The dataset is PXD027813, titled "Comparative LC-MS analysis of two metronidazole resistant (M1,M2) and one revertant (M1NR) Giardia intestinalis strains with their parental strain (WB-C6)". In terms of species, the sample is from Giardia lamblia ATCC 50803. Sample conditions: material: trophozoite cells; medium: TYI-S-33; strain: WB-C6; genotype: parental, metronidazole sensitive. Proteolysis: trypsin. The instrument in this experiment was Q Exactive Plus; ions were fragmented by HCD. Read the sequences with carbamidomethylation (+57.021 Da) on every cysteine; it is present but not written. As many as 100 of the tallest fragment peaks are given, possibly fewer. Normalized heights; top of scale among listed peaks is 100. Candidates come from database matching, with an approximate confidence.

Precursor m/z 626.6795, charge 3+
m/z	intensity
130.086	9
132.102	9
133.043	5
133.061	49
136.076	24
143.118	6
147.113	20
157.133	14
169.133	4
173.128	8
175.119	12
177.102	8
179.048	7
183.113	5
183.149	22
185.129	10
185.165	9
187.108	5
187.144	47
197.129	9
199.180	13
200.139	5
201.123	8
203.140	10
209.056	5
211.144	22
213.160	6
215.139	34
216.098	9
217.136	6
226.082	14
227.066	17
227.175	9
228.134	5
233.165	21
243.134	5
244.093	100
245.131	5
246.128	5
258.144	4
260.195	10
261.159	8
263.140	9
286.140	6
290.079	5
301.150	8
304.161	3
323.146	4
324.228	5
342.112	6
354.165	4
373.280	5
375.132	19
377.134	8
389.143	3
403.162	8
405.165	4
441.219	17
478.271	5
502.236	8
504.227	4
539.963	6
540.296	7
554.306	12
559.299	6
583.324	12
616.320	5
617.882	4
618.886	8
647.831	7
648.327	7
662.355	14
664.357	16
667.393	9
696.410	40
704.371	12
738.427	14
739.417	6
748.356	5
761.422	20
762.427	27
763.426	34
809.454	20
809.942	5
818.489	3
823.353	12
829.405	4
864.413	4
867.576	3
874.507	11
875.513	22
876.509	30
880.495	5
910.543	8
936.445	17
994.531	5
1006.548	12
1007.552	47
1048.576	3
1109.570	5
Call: FLPLLGQDNAAALIHER
Confidence: 90%
Formula: C85H136N24O24
Share of listed intensity explained: 14%
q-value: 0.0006
Protein match: Protein disulfide isomerase PDI4 (GL50803_00103713, A8B3I4)
Organism: Giardia intestinalis
Measured neutral mass: 1877.017 Da
Specificity: one end was not made by the enzyme
Residues the ladder does not order: F1-L2, P3-L4, G6-Q7
Fragment ions: 233.17 a2 | 809.45 y7 | 441.22 y3 | 738.43 y6 | 704.37 y13++ | 554.31 y4 | 175.12 y1 | 667.39 y5 | 261.16 b2 | 648.33 y12++ isotope | 647.83 y12++ | 540.30 y15+++ isotope | 539.96 y15+++ | 880.50 y8 | 994.53 y9 | 1109.57 y10 | 304.16 y2